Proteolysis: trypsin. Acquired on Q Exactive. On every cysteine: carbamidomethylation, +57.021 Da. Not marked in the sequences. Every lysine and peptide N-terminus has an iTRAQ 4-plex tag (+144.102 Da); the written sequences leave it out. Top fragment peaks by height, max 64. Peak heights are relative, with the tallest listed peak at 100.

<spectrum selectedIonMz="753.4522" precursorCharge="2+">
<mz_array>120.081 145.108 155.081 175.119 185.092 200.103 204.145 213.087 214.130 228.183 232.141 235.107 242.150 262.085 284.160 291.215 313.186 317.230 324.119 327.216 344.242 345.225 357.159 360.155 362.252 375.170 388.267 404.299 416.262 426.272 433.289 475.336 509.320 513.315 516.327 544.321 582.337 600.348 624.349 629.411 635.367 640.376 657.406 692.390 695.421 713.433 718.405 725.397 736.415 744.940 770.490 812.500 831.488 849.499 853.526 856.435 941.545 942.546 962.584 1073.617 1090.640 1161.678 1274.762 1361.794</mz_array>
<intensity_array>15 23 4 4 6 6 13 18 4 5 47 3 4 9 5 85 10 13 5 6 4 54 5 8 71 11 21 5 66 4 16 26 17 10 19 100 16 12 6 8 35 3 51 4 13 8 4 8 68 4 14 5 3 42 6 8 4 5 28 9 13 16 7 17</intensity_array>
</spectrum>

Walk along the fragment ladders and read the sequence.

Charge 2+ and m/z 753.4522 put the neutral mass of the precursor at 1504.890 Da.

For the y series, read from the C-terminus and start from water plus a proton (19.018):
y1 291.215: +272.197 = K(+144.10)
y2 362.252: +71.037 = A
y3 475.336: +113.084 = L/I
y4 635.367: +160.031 = C(+57.02)
y5 736.415: +101.048 = T
y6 849.499: +113.084 = L/I
y7 962.584: +113.085 = L/I
y8 1090.640: +128.056 = Q
y9 1161.678: +71.038 = A
y10 1274.762: +113.084 = L/I
Spacing between the final y ion and MH+: 231.14 = S with the terminal +144.10

Beginning at a proton (1.007), read the b ions from the N-terminus:
b1 232.141: +231.134 = S with the terminal +144.10
b2 345.225: +113.084 = L/I
b3 416.262: +71.037 = A
b4 544.321: +128.059 = Q
b5 657.406: +113.085 = L/I
b6 770.490: +113.084 = L/I

Match = SLAQLITCLAK, mass (calc.) = 1504.889 Da. Caveat: nothing in these steps tells L from I.

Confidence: 99%
Marked peaks: 145.11 tag ion, 200.10 internal AQ, 204.15 a1, 232.14 b1, 242.15 internal QL, 262.09 internal TC, 291.22 y1, 313.19 internal LAQ, 317.23 a2, 327.22 b2-H2O, 344.24 y2-H2O, 345.23 b2, 357.16 internal ITC-H2O, 362.25 y2, 375.17 internal ITC, 388.27 a3, 416.26 b3, 426.27 internal LAQL, 475.34 y3, 516.33 a4, 544.32 b4, 629.41 a5, 635.37 y4, 640.38 b5-NH3, 657.41 b5, 718.41 y5-H2O, 736.42 y5, 744.94 prec-NH3 2+, 770.49 b6, 831.49 y6-H2O, 849.50 y6, 853.53 b7-H2O, 962.58 y7, 1073.62 y8-NH3, 1090.64 y8, 1161.68 y9, 1274.76 y10